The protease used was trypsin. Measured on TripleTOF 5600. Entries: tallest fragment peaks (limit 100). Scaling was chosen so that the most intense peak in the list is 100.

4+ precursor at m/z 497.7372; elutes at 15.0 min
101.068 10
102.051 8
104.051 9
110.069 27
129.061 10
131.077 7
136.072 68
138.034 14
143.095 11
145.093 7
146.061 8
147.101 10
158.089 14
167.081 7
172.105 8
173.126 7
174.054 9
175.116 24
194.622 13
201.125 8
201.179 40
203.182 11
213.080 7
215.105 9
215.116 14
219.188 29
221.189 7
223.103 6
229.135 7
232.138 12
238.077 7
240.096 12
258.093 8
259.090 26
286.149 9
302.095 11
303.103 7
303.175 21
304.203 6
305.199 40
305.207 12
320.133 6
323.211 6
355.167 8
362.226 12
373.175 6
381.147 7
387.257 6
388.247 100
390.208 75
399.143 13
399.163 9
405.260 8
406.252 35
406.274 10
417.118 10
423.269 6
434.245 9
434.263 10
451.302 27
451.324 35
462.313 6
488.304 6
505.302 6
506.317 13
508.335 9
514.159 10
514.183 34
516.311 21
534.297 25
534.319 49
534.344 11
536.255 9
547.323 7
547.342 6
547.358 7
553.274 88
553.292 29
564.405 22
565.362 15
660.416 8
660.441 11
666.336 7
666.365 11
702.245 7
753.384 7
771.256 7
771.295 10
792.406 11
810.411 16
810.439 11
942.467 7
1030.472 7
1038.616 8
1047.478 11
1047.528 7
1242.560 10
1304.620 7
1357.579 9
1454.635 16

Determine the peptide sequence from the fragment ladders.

The precursor at m/z 497.7372, charge 4+, has a neutral mass of 1986.920 Da.

Stepping through the y ions from the C-terminus, beginning from water plus a proton (19.018):
y1 175.116: +156.098 = R
y2 232.138: +57.022 = G
y3 303.175: +71.037 = A
y4 390.208: +87.033 = S
y5 553.274: +163.066 = Y
y6 666.365: +113.091 = L/I
y7 753.384: +87.019 = S
y8 810.411: +57.027 = G
y 1242.560: +432.149 = a gap, left open
y 1357.579: +115.019 = a mass that would fit D
y 1454.635: +97.056 = P
Step from the last y ion to MH+: 533.29 = perhaps D + N, or Q + T, after taking off the terminal +304.21 (order unknown)

b series, reading in from the N-terminus, initial value a proton (1.007):
b2 534.319: +533.312 = perhaps Q + T, after taking off the terminal +304.21 (order unknown)
b 1047.478: +513.159 = a gap, left open

From b 1047.478, y 1242.560 and the neutral mass: 301.10 = perhaps D + W (order unknown)
From b 1047.478, y 810.411 and the neutral mass: 131.05 = M

The steps fix [533.312]P[115.019][301.10]MGSLYSAGR, where a mass stands for residues that they leave open. Any L could be I.

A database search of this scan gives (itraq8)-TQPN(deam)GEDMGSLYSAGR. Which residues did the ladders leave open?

533.312 = (itraq8)-TQ (calculated 533.312)
115.019 = N(deam) (calculated 115.027)
301.10 = GED (calculated 301.091)
Its calculated mass is 1986.926 Da, and the precursor gives 1986.920.

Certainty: 0.90
Annotated peaks:
104.051 → imm(M)
175.116 → y1
215.116 → y2-NH3
232.138 → y2
286.149 → y3-NH3
303.175 → y3
390.208 → y4
506.317 → a2
516.311 → b2-H2O
534.319 → b2
536.255 → y5-NH3
553.274 → y5
666.365 → y6
753.384 → y7
792.406 → y8-H2O
810.411 → y8
1030.472 → b7-NH3
1047.478 → b7
1242.560 → y12
1357.579 → y13
1454.635 → y14